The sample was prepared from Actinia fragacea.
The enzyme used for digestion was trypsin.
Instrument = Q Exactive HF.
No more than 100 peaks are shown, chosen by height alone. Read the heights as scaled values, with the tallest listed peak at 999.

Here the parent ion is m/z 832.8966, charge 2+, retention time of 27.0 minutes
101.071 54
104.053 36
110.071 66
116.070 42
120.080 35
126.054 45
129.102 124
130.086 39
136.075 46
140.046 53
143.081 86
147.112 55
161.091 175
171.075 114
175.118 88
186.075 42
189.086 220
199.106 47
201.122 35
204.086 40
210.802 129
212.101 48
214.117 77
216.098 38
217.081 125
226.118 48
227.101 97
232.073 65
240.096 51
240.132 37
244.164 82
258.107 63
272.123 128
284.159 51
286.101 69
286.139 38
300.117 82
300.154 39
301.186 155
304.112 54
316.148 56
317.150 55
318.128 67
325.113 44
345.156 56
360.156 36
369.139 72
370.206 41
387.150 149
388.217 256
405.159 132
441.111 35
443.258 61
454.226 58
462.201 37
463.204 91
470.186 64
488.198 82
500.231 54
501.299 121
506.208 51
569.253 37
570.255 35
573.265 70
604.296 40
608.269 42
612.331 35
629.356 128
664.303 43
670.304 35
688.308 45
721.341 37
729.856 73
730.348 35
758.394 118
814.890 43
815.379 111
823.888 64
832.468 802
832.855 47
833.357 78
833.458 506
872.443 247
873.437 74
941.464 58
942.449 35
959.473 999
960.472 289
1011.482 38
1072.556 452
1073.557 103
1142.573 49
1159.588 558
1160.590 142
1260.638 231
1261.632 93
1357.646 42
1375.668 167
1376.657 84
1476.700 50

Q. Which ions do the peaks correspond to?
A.
| m/z | ion |
|---|---|
| 101.071 | Imm-Q |
| 129.102 | y1-H2O+ |
| 130.086 | y1-NH3+ |
| 147.112 | y1+ |
| 161.091 | a2+ |
| 171.075 | b2-H2O+ |
| 189.086 | b2+ |
| 201.122 | internal SL |
| 217.081 | internal TD |
| 240.096 | internal EQ-H2O |
| 244.164 | y2+ |
| 258.107 | internal EQ |
| 272.123 | b3-H2O+ |
| 284.159 | y3-NH3+ |
| 286.101 | internal STD-H2O |
| 300.117 | internal TDT-H2O |
| 301.186 | y3+ |
| 304.112 | internal STD |
| 318.128 | internal TDT |
| 370.206 | y4-H2O+ |
| 387.150 | b4-H2O+ |
| 388.217 | y4+ |
| 405.159 | b4+ |
| 488.198 | b5-H2O+ |
| 501.299 | y5+ |
| 506.208 | b5+ |
| 612.331 | y6-NH3+ |
| 629.356 | y6+ |
| 688.308 | b7-H2O+ |
| 729.856 | y14-H2O++ |
| 730.348 | y14-NH3++ |
| 758.394 | y7+ |
| 823.888 | precursor-H2O++ |
| 872.443 | y8+ |
| 941.464 | y9-H2O+ |
| 942.449 | y9-NH3+ |
| 959.473 | y9+ |
| 960.472 | y9+ M+1 |
| 1072.556 | y10+ |
| 1073.557 | y10+ M+1 |
| 1142.573 | y11-NH3+ |
| 1159.588 | y11+ |
| 1160.590 | y11+ M+1 |
| 1260.638 | y12+ |
| 1261.632 | y12+ M+1 |
| 1357.646 | y13-H2O+ |
| 1375.668 | y13+ |
| 1476.700 | y14+ |

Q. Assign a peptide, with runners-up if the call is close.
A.
* TSTDTSLSNEQLSGPK (confidence 0.90)

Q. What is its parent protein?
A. SR-related and CTD-associated factor 4-like (LOC116305297, A0A6P8IVC0, Actinia tenebrosa), residues 1058 to 1073.